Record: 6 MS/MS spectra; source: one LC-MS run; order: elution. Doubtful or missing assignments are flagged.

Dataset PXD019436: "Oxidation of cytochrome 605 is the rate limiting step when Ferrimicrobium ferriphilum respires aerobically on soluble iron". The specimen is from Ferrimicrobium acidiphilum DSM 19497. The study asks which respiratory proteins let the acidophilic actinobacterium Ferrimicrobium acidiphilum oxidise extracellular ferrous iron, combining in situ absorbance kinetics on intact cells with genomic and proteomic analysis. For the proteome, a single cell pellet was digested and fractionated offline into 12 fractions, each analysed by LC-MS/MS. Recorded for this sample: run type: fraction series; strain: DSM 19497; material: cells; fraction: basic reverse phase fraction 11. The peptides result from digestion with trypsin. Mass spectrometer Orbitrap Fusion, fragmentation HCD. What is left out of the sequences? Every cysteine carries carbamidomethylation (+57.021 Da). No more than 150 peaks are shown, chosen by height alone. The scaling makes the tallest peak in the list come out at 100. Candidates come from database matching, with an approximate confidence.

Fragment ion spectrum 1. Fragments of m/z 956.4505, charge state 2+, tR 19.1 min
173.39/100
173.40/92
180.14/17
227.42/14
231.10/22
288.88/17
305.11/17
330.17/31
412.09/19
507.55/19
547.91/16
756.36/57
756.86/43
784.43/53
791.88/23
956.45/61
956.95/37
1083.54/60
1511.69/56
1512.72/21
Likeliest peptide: TEVAPTDDPSDPEGTKPR, probability 90%
Peaks accounted for: 231.10 b2, 330.17 b3, 756.36 y14²⁺, 756.86 y14²⁺ iso1, 784.43 y7, 791.88 y15²⁺, 956.45 precursor²⁺, 956.95 precursor²⁺ iso1, 1083.54 y10, 1511.69 y14

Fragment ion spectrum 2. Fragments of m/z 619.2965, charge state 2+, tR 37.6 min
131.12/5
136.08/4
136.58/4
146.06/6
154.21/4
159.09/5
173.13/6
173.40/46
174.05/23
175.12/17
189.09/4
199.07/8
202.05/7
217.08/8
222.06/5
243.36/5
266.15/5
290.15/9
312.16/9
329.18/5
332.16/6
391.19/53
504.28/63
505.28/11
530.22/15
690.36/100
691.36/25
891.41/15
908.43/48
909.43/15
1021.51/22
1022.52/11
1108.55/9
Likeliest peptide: ESLW[Dioxidation]WLTDR, probability 90%
Peaks accounted for: 159.09 immonium W, 175.12 y1, 189.09 a2, 199.07 b2-H2O, 217.08 b2, 290.15 y2, 312.16 b3-H2O, 332.16 internal-LW[Dioxidation], 391.19 y3, 504.28 y4, 530.22 b4-H2O, 690.36 y5, 691.36 y5 iso1, 891.41 y6-NH3, 908.43 y6, 909.43 y6 iso1, 1021.51 y7, 1022.52 y7 iso1, 1108.55 y8

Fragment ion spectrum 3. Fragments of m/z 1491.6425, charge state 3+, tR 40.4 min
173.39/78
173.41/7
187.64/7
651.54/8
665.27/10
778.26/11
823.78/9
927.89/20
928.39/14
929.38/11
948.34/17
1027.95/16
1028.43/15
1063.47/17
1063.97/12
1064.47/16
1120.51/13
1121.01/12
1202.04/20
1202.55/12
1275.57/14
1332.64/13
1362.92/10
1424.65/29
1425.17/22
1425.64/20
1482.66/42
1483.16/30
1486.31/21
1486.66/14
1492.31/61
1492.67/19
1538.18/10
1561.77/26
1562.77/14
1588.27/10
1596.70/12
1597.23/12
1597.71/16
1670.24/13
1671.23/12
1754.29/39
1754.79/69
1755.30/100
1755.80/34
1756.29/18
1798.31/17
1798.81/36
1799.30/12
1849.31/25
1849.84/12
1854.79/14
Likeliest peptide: GDSECTQTSPAFTQN[Deamidated]GELFYIASIGPHDVNCYYGGCATQR, probability 55%
Peaks accounted for: 778.26 b7, 927.89 y16²⁺, 948.34 b9-H2O, 1027.95 y18²⁺, 1063.47 y19²⁺, 1063.97 y19²⁺ iso1, 1064.47 y19²⁺ iso2, 1424.65 y25²⁺, 1596.70 y28²⁺, 1670.24 y29²⁺, 1754.29 y31²⁺, 1754.79 y31²⁺ iso1, 1755.30 y31²⁺ iso2, 1755.80 y31²⁺ iso3, 1854.79 y16

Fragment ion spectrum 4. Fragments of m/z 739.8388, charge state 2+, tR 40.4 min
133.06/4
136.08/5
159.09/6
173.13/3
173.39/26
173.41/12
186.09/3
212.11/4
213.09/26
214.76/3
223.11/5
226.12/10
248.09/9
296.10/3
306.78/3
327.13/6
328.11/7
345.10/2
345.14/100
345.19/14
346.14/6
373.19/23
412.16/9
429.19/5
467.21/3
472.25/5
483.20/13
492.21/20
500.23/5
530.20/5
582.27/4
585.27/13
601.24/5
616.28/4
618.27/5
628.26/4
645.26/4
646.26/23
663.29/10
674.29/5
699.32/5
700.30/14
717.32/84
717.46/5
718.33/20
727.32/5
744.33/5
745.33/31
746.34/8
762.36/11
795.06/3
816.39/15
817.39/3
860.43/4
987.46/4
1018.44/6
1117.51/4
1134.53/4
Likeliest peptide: ANWGAYVPGAFPDN, probability 98%
Peaks accounted for: 133.06 y1, 136.08 immonium Y, 159.09 immonium W, 186.09 b2, 213.09 internal-PD, 226.12 internal-PGA, 248.09 y2, 327.13 y3-H2O, 328.11 y3-NH3, 345.14 y3, 346.14 y3 iso1, 373.19 internal-PGAF, 412.16 b4-NH3, 429.19 b4, 483.20 b5-NH3, 492.21 y4, 500.23 b5, 585.27 internal-PGAFPD, 646.26 b6-NH3, 663.29 b6, 699.32 y7-H2O, 700.30 y7-NH3, 717.32 y7, 718.33 y7 iso1, 744.33 b7-H2O, 745.33 b7-NH3, 746.34 b7-NH3 iso1, 762.36 b7, 816.39 y8, 817.39 y8 iso1, 987.46 b10, 1117.51 b11-NH3, 1134.53 b11

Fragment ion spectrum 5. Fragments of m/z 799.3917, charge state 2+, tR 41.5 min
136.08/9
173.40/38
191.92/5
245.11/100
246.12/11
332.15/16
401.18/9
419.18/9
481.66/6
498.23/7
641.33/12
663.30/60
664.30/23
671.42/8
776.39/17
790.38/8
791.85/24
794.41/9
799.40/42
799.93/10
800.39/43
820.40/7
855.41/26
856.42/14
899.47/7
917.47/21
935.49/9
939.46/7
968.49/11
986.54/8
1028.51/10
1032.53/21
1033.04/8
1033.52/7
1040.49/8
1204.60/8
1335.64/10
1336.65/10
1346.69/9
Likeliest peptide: GGTSVGTVYLPFSSPE, probability 90%
Peaks accounted for: 136.08 immonium Y, 245.11 y2, 246.12 y2 iso1, 332.15 y3, 419.18 y4, 641.33 b8-H2O, 663.30 y6, 664.30 y6 iso1, 776.39 y7, 790.38 precursor-H2O²⁺, 917.47 b10-H2O, 935.49 b10, 939.46 y8, 1032.53 b11, 1335.64 b14-H2O, 1336.65 b14-H2O iso1

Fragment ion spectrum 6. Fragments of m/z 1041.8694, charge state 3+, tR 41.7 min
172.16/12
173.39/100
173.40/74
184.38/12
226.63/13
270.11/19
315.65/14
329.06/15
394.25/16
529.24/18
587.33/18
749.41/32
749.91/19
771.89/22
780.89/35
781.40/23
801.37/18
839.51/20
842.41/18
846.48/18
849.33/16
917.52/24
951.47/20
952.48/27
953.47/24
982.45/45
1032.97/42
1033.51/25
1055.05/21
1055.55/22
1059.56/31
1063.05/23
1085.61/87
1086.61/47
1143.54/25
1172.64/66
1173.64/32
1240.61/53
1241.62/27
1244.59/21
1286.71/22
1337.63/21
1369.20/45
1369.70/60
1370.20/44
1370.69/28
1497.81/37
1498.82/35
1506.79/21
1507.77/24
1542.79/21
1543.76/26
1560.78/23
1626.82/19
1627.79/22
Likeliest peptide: ASQ[Deamidated]VPPSLVESSASGLDPDISPAAAYLQVPR, probability 55%
Peaks accounted for: 270.11 b3-H2O, 749.41 y14²⁺, 781.40 b8, 846.48 y7, 917.52 y8, 1085.61 y10, 1086.61 y10 iso1, 1172.64 y11, 1173.64 y11 iso1, 1369.20 y27²⁺, 1369.70 y27²⁺ iso1, 1370.20 y27²⁺ iso2, 1370.69 y27²⁺ iso3, 1497.81 y14, 1498.82 y14 iso1